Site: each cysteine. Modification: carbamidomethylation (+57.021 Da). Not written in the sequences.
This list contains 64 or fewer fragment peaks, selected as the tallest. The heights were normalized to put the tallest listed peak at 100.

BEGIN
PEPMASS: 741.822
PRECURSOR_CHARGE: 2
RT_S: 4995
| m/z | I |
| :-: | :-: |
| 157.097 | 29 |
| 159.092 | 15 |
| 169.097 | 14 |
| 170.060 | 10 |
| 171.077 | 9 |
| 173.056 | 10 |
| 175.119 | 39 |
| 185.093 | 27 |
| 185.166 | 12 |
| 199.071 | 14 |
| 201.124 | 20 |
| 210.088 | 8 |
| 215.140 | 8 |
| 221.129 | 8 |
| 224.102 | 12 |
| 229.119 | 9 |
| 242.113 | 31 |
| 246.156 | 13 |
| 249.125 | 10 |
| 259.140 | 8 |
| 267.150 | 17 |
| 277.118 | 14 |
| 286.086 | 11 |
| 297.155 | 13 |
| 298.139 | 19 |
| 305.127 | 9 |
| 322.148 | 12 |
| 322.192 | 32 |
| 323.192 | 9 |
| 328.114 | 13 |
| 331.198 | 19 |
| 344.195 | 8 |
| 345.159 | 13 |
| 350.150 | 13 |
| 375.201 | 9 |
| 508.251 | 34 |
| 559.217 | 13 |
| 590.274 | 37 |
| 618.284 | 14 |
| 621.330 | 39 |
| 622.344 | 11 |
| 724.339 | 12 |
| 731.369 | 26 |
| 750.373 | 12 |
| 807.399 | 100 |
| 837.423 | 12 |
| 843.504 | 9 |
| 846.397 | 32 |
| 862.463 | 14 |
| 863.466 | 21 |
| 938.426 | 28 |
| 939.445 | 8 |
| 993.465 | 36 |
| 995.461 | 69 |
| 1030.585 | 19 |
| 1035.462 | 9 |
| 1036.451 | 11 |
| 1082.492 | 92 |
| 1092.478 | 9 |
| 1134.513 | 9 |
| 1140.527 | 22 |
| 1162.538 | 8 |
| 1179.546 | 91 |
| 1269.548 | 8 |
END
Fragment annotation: 175.119 y1 +R, 508.251 y4 +GEF, 621.330 y5 +I, 750.373 y6 +E, 807.399 y7 +G, 995.461 y9 +GM, 1082.492 y10 +S, 1179.546 y11 +P, 590.274 y11++, 173.056 b2 +GD, 286.086 b3-H2O, 157.097 internal-PS-CO, 185.093 internal-PS, 224.102 internal-PSG-H2O, 242.113 internal-PSG, 249.125 internal-EF-CO, 277.118 internal-EF, 559.217 internal-PSGMGE
Best match: GDMPSGMGEIGEFR, probability 99%
Elemental formula: C61H95N17O22S2
Monoisotopic mass: 1481.6279 Da
Backbone bonds with an ion: 9 of 13
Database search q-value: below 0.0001
From protein: Methylenetetrahydrofolate reductase (metF, Q1LS18)
Species: Cupriavidus metallidurans
Precursor neutral mass: 1481.629 Da

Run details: Sample species: Cupriavidus metallidurans CH34. Recorded for this sample: medium: Tris-buffered mineral salt medium with sodium gluconate. Enzyme used for proteolysis: trypsin. MS/MS on Orbitrap Exploris 480, fragmentation by HCD.